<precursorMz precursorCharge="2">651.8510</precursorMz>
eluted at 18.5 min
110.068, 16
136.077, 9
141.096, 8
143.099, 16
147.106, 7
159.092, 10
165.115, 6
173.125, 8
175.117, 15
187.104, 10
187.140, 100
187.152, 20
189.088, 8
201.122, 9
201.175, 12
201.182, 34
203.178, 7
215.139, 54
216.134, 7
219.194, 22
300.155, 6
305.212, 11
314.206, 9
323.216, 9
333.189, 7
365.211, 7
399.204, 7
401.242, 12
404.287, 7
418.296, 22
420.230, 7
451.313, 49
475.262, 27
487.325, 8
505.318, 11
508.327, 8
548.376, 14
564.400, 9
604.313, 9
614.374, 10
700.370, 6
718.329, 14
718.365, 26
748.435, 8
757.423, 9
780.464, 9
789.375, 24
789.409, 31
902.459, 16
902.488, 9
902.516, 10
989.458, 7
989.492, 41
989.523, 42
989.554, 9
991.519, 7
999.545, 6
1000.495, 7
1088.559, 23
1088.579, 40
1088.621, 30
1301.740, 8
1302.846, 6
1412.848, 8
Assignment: TIVSLANEAATGR, very strong
PTMs: none
Formula: C54H95N17O20
Error: -5.0 ppm
Explained intensity: 25%
Backbone bonds with an ion: 8 of 12
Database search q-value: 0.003
Neutral mass: 1301.687 Da
Explained peaks:
175.117 → y(1)
215.139 → b(2)
314.206 → b(3)
333.189 → y(3)
401.242 → b(4)
475.262 → y(5)
604.313 → y(6)
789.375 → y(8)
902.459 → y(9)
989.492 → y(10)
1088.579 → y(11)

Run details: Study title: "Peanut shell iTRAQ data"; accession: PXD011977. Organism(s): Arachis hypogaea. Sample conditions: run type: fraction series; material: shell; extract: high-pH reversed-phase peptide fraction; itraq channels: mixed treatment conditions. The protease used was trypsin. The mass spectrometer used for acquisition was TripleTOF 5600.